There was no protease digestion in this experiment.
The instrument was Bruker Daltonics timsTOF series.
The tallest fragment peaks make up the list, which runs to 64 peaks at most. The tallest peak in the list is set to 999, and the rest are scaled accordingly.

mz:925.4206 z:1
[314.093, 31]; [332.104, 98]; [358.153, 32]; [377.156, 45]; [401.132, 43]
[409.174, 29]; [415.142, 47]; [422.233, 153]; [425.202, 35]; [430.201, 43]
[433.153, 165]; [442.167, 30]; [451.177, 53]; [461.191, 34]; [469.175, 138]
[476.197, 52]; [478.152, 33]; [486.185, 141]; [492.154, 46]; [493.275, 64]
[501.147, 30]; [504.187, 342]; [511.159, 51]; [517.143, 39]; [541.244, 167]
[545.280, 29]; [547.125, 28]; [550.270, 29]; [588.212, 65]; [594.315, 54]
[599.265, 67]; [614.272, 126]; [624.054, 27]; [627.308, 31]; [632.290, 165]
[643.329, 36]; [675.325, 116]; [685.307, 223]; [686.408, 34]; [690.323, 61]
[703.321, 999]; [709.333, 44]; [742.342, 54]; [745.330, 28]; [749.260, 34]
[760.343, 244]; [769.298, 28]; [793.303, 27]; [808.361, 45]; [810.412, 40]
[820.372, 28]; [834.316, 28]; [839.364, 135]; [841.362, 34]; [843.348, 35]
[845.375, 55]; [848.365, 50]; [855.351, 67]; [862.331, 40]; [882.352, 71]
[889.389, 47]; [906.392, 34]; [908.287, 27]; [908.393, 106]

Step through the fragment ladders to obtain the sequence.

Converting the precursor at m/z 925.4206 (1+) to neutral mass gives 924.413 Da.

y ladder from the C-terminus, baseline water + proton = 19.018:
y(n) 422.233: +403.215 = a gap, not read here
y(n) 493.275: +71.042 = A
y(n) 594.315: +101.040 = T
y(n) 709.333: +115.018 = D
Interval from the last y ion to the full peptide (MH+): 216.09 = perhaps C + L/I, or D + T, or E + S (order unknown)

b ladder (N-terminus first), start = proton (1.007):
b(n) 332.104: +331.097 = a gap, not read here
b(n) 433.153: +101.049 = T
b(n) 504.187: +71.034 = A
b(n) 632.290: +128.103 = K
b(n) 703.321: +71.031 = A
b(n) 760.343: +57.022 = G
Taking water and the last b ion from MH+ leaves 147.07 = F

So far the sequence reads [216.09 Da]DTAKAGF, with masses in place of the unread parts.

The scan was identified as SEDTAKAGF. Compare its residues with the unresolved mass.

Gap 216.09 -> SE (216.075)
The whole peptide comes to 924.419 Da, against 924.413 measured.

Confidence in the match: 0.99
Interpreted peaks: 422.233 (y4+), 493.275 (y5+), 594.315 (y6+), 709.333 (y7+), 332.104 (b3+), 433.153 (b4+), 504.187 (b5+), 632.290 (b6+), 703.321 (b7+), 760.343 (b8+), 820.372 (y8-H2O+), 415.142 (b4-H2O+), 486.185 (b5-H2O+), 614.272 (b6-H2O+), 685.307 (b7-H2O+), 742.342 (b8-H2O+), 476.197 (a5+), 675.325 (a7+), 908.393 (p-NH3+)